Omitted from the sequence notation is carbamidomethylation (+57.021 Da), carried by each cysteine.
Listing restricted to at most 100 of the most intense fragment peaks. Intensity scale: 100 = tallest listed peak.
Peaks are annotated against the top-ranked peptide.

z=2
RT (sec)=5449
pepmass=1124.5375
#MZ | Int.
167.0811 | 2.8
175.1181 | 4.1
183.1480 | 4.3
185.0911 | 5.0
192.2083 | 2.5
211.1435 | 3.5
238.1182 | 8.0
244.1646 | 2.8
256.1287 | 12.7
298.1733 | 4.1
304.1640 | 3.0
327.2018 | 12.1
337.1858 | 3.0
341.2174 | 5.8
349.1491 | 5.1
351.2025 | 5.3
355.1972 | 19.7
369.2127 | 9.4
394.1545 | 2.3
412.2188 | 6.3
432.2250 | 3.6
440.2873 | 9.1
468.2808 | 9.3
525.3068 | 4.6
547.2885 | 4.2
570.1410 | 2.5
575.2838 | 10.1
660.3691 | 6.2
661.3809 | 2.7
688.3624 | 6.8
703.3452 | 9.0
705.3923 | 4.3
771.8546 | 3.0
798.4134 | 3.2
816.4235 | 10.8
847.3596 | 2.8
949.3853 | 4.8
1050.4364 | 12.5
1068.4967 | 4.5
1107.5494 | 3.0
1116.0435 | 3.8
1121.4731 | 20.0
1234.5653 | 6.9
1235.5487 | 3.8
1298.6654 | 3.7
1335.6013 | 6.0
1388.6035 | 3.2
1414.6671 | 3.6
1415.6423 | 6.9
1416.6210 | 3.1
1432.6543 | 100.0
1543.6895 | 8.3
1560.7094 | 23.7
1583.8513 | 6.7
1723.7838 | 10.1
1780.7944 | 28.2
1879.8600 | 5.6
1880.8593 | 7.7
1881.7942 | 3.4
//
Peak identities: {"int PS-18": 167.0811, "y1": 175.1181, "a2": 183.1480, "int PS": 185.0911, "b2": 211.1435, "int PSA-18": 238.1182, "int PSA": 256.1287, "b3": 298.1733, "y2": 304.1640, "a4": 341.2174, "int GYQ": 349.1491, "b4-18": 351.2025, "int PSAV": 355.1972, "b4": 369.2127, "int PSAVG": 412.2188, "y3": 432.2250, "a5": 440.2873, "b5": 468.2808, "b6": 525.3068, "int PSAVGY": 575.2838, "a7": 660.3691, "b7": 688.3624, "y14-18^2": 771.8546, "b8-18": 798.4134, "b8": 816.4235, "y8": 949.3853, "y9": 1050.4364, "precursor-17^2": 1116.0435, "y10": 1121.4731, "y11": 1234.5653, "y12": 1335.6013, "y13-18": 1414.6671, "y13-17": 1415.6423, "y13": 1432.6543, "y14-17": 1543.6895, "y14": 1560.7094, "y15": 1723.7838, "y16": 1780.7944, "y17": 1879.8600, "y17 isotope": 1880.8593}
Plausible peptides:
#1 IPSAVGYQPTLATD(-h2o)MGTMQER [60%]
#2 IPSAVGYQPTLATDMGT(-h2o)MQER [25%]
Localization is not certain.
From protein: ATP synthase F(1) complex subunit beta, mitochondrial (ATP5F1B, P06576)
Residues: 325-345
Species: Homo sapiens

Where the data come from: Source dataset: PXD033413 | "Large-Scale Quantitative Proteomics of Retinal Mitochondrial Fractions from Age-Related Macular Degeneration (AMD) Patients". The sample material stems from Homo sapiens. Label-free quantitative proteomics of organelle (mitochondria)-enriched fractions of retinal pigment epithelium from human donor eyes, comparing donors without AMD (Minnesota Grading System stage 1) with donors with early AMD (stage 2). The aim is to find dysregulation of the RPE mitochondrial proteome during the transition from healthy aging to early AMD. Conditions of this sample: material: retinal pigment epithelium, organelle-enriched fraction; clinical group: early AMD (Minnesota Grading System stage 2). The enzyme used for digestion was trypsin. The peptides were measured on Orbitrap Fusion Lumos.